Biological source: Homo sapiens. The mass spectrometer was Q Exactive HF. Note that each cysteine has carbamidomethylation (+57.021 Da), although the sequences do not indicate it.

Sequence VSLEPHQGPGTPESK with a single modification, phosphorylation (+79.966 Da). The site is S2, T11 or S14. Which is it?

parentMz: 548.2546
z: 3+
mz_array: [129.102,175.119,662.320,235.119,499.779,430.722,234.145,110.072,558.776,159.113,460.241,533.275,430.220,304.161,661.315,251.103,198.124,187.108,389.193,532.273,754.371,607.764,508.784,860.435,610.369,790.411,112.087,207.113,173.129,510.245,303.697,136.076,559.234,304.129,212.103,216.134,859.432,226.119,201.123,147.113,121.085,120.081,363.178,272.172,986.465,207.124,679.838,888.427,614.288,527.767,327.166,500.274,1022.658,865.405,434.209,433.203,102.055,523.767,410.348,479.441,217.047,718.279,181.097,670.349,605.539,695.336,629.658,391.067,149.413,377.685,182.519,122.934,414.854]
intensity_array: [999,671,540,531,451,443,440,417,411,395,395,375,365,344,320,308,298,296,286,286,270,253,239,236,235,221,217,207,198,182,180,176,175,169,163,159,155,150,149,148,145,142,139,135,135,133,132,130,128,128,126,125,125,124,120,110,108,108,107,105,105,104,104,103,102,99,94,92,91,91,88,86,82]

Looking at y2 at 234.145 and y4 at 460.241, the match is with T11, not with S14. The assignment to T11 agrees with b2 at 187.108, y10++ at 559.234 and y11++ at 607.764, while the assignment to S2 does not. So it is T11: VSLEPHQGPGT(ph)PESK.

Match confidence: 0.99
Assigned peaks: 102.055 imm(E); 110.072 imm(H); 129.102 y1-H2O; 147.113 y1; 159.113 a2; 187.108 b2; 212.103 internal-GPG; 216.134 y2-H2O; 234.145 y2; 363.178 internal-PHQ; 460.241 y4; 510.245 y10-H3PO4++; 558.776 y11-H3PO4++; 559.234 y10++; 607.764 y11++; 679.838 y13-H3PO4++; 754.371 y8-H3PO4